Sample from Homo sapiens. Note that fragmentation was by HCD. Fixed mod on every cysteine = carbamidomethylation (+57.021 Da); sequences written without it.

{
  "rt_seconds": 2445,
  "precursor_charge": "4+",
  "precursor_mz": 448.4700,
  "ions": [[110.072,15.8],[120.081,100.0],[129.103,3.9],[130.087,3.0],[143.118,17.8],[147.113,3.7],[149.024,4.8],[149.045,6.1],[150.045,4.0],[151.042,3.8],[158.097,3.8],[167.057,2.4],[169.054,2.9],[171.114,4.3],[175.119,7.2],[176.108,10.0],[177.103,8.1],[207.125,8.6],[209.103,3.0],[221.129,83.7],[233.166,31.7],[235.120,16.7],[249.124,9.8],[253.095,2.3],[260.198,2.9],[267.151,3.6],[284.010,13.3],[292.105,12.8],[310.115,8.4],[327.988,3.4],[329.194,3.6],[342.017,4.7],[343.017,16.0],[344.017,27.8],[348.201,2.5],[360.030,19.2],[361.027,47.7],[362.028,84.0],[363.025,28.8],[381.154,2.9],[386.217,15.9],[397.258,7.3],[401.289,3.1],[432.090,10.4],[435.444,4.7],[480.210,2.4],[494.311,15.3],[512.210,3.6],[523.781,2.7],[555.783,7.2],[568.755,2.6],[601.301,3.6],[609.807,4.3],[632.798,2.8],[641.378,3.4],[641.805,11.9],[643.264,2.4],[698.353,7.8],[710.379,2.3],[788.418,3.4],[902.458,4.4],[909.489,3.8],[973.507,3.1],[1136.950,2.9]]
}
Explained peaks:
- y(1) +K, 147.11
- y(2) +L, 260.20
- y(3) +H, 397.26
- y(4) +P, 494.31
- y(5) +F, 641.38
- y(6) +M(ox), 788.42
- y(7) +N, 902.46
- y(8) +A, 973.51
- y(9)++ +H, 555.78
- y(11)++ +GD, 641.81
- y(12)++ +I, 698.35
- b(2) +TF, 249.12
- y(1)-H2O, 129.10
- y(1)-NH3, 130.09
- y(9)-CH4SO++, 523.78
- y(11)-CH4SO++, 609.81
- y(11)-H2O++, 632.80
- a(2), 221.13
- int(GDH), 310.12
- int(GDHA), 381.15
- imm. H, 110.07
- imm. F, 120.08
Proposed peptide: TFFIGDHANM(ox)FPHLK
Est. probability: 90%
Mods: oxidation on M10
Chemical formula: C84H119N21O21S
Backbone bonds with an ion: 12 of 14
Residues whose order the peaks leave open: T1-F2, G5-D6